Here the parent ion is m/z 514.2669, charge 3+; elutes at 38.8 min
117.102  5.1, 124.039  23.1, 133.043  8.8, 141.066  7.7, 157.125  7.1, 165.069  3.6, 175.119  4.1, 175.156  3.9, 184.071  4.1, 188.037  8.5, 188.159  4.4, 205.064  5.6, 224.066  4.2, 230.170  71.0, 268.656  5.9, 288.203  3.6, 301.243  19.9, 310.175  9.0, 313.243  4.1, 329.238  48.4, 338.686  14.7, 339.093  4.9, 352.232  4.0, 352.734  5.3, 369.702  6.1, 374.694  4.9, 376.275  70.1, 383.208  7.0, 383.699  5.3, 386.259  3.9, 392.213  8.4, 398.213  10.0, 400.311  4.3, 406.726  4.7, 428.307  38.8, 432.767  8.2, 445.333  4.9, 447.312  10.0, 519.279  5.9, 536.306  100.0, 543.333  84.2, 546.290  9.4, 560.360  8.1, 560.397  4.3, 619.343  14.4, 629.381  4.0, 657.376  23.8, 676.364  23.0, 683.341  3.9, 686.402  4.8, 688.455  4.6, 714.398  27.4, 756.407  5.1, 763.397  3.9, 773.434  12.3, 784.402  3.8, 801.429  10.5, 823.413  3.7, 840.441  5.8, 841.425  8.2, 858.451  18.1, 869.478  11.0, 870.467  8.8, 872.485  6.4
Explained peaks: 376.275 (y1+ +K(+229.16)); 536.306 (y2+ +C(+57.02)); 268.656 (y2++); 683.341 (y3+ +M(+15.99)); 329.238 (b1+ +(+229.16)-V); 428.307 (b2+ +V); 543.333 (b3+ +D); 657.376 (b4+ +N); 714.398 (b5+ +G); 801.429 (b6+ +S); 858.451 (b7+ +G); 519.279 (y2-NH3+); 619.343 (y3-CH4SO+); 676.364 (y4-CH4SO+); 763.397 (y5-CH4SO+); 784.402 (b6-NH3+); 840.441 (b7-H2O+); 841.425 (b7-NH3+); 301.243 (a1+); 400.311 (a2+); 629.381 (a4+); 686.402 (a5+); 773.434 (a6+); 205.064 (internal-GM(+15.99)); 133.043 (imm C(cam)); 230.170 (tag ion)
Shortlist:
1. (+229.16)-VVDNGSGM(+15.99)C(+57.02)K(+229.16) - confident, 99%
Chemical formula: C57[13C]8H111N15[15N]2O21S2; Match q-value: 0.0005; Measured neutral mass: 1539.779 Da; Termini: one end was not made by the enzyme; Order not fixed by the main ion series: none

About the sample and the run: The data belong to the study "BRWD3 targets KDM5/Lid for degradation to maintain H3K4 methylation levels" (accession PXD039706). Derived from Drosophila melanogaster. The sample: material: embryos; time: 18-24 h after egg laying; extract: anti-HA immunoprecipitation; mixed conditions: BRWD3-HA IP and Oregon-R control IP, 3 replicates each. The sample was digested using trypsin. Acquired on Orbitrap Fusion with HCD.